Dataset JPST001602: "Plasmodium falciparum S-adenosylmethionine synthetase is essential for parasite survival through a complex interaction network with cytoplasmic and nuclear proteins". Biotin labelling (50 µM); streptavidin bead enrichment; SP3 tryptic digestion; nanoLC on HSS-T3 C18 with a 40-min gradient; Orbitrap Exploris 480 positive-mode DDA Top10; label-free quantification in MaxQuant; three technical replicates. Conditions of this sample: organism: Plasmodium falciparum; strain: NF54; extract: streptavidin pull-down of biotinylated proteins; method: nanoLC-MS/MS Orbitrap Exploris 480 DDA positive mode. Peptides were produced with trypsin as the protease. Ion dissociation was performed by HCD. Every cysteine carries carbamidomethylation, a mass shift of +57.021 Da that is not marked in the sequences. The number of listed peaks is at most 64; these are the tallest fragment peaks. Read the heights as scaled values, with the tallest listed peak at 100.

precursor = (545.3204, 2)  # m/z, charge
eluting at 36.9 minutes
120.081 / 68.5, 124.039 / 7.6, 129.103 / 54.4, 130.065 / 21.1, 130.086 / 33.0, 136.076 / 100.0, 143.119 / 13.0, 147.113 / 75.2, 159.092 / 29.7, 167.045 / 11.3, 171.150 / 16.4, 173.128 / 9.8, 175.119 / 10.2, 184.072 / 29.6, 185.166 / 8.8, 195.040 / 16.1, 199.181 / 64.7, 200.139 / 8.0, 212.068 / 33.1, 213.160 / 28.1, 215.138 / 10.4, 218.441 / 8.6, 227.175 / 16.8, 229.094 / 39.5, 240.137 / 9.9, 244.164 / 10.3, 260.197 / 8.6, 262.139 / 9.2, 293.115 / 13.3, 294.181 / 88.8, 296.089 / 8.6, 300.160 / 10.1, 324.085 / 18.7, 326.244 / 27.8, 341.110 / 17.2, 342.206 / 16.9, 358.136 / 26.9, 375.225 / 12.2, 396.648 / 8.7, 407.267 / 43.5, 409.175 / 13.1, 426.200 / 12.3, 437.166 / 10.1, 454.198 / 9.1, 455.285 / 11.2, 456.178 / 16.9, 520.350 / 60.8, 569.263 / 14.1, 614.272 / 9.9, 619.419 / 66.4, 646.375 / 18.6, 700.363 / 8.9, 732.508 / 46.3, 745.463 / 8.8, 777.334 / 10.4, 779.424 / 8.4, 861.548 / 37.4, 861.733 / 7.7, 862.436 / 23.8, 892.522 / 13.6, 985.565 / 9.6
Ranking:
#1 NNELVLLFK - high, 99%
Modified residues: none
Formula: C51H84N12O14
Monoisotopic mass: 1088.6230 Da
Intensity explained: 60%
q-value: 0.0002
Residues whose order the peaks leave open: none
Fragment assignments:
- 294.18: y2
- 147.11: y1
- 120.08: immonium F
- 619.42: y5
- 199.18: internal-LL-CO
- 520.35: y4
- 129.10: y1-H2O
- 732.51: y6
- 407.27: y3
- 229.09: b2
- 861.55: y7
- 212.07: b2-NH3
- 130.09: y1-NH3
- 213.16: internal-LV
- 326.24: internal-LVL
- 358.14: b3
- 341.11: b3-NH3
- 342.21: internal-ELV
- 227.18: internal-LL
- 455.29: internal-ELVL
- 454.20: b4-NH3
- 185.17: internal-LV-CO
- 779.42: b7-NH3